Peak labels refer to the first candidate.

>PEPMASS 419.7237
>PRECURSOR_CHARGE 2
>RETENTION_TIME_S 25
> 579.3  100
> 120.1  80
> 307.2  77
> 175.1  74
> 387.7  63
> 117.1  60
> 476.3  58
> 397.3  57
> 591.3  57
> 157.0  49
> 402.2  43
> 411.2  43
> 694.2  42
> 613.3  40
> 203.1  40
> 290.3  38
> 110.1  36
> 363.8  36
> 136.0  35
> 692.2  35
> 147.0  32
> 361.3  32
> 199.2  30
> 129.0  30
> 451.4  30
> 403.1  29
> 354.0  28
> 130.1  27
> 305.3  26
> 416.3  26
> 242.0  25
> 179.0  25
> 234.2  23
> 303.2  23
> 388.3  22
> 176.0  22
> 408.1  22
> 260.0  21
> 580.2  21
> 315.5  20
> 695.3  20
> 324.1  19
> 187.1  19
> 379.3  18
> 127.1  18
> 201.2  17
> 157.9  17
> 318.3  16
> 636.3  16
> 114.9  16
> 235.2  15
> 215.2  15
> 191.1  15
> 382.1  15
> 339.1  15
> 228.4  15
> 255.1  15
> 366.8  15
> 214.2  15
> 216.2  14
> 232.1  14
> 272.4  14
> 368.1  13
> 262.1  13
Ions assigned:
H immonium: 110.1
y1: 147.0
y3: 361.3
y4: 476.3
b5: 579.3
b5 isotope: 580.2
Top hit: QHPDTLK (moderate, 75%); else QPHDTLK (very weak, 5%); else none of these (very weak, 20%)
Precursor neutral mass: 837.433 Da

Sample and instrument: The study covers Homo sapiens and Human coronavirus OC43. Recorded for this sample: strain: HEK293; material: cells. Digestion of the proteins employed trypsin. Instrument: Orbitrap Fusion Lumos (fragmentation by HCD). MS2 resolution: low (0.5 m/z tolerance).